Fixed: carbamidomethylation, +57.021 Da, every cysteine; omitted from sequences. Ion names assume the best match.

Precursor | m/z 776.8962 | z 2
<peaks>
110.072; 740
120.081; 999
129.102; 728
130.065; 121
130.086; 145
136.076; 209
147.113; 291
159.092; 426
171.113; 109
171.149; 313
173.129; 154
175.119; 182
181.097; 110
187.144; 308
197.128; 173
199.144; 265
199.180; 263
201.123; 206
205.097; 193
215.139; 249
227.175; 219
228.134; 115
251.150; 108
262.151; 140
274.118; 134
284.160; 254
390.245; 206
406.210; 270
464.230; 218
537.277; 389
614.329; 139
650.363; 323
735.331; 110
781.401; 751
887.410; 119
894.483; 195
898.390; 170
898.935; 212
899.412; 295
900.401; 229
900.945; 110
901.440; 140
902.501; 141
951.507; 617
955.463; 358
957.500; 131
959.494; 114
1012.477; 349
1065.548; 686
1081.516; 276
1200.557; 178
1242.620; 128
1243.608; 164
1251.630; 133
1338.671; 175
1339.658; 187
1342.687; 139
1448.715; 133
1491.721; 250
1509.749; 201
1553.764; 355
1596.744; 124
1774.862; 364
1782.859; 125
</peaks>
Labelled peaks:
mz,ion
120.081,imm F
159.092,imm W
175.119,y1
187.144,a2
197.128,b2-H2O
215.139,b2
284.160,b3-H2O
537.277,y5
650.363,y6
781.401,y7
894.483,y8
951.507,y9
1065.548,y10
1251.630,y11
1338.671,y12
Top candidate: ITSWNGLMISGFAR
Certainty: 0.90
PTMs: none
Elemental formula: C70H109N19O19S
Matched intensity: 36%
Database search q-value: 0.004
Protein: Spermatogenesis-associated protein 20-like TRX domain-containing protein (NEMVEDRAFT_v1g171824, A7SLB5)
Protein positions: 456-469
Observed mass: 1551.778 Da
Specificity: one end was not made by the enzyme
Order not shown by the fragments: I1-T2, S10-A13

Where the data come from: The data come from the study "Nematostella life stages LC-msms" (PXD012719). The origin of the sample is Nematostella vectensis. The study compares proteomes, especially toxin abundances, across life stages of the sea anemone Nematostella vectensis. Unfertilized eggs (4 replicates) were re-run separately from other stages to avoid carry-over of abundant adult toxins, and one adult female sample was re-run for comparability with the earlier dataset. Peptides were generated by digestion with trypsin. Acquisition instrument: Q Exactive. Note that fragments of known charge are reported as if singly charged.